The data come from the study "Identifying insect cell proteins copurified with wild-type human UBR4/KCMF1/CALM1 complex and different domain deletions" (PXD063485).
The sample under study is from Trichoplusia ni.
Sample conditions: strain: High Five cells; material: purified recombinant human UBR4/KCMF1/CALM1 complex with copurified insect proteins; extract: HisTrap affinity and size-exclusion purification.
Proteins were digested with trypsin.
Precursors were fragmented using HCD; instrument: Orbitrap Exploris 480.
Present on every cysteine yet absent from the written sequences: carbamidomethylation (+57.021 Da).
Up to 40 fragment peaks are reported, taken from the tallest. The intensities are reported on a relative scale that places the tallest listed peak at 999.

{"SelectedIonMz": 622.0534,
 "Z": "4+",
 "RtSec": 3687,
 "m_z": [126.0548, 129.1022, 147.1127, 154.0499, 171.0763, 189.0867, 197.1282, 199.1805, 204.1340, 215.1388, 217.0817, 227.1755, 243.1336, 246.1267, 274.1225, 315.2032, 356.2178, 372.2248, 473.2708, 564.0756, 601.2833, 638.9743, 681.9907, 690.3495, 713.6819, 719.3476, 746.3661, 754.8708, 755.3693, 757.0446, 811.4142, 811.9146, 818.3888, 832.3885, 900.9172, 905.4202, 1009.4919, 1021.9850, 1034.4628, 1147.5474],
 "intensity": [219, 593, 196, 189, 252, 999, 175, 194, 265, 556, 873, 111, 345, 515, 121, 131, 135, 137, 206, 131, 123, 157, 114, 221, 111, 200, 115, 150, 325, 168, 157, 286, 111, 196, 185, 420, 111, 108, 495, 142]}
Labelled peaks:
147.1127	y1
315.2032	y3
372.2248	y4
473.2708	y5
818.3888	y8
905.4202	y9
1034.4628	y10
1147.5474	y11
832.3885	y16²⁺
900.9172	y17²⁺
1021.9850	y19²⁺
719.3476	y20³⁺
757.0446	y21³⁺
217.0817	b2
129.1022	y1-H2O
189.0867	a2
199.1805	int IL-CO
215.1388	int EI-CO
227.1755	int IL
243.1336	int EI
356.2178	int EIL
Matches:
1. SEILELHADDSKIESDTETGPAK [99%]
Modifications: none
Chemical formula: C104H169N27O43
Matched intensity: 63%
Cleavages seen: 13 of 22
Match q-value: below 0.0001
From protein: Venom dipeptidyl peptidase 4 (LOC113501552, A0A7E5WD01)
Observed mass: 2484.184 Da
Stretches of unproven order: S1-E2, E5-L6, A8-K12, D16-E18, P21-A22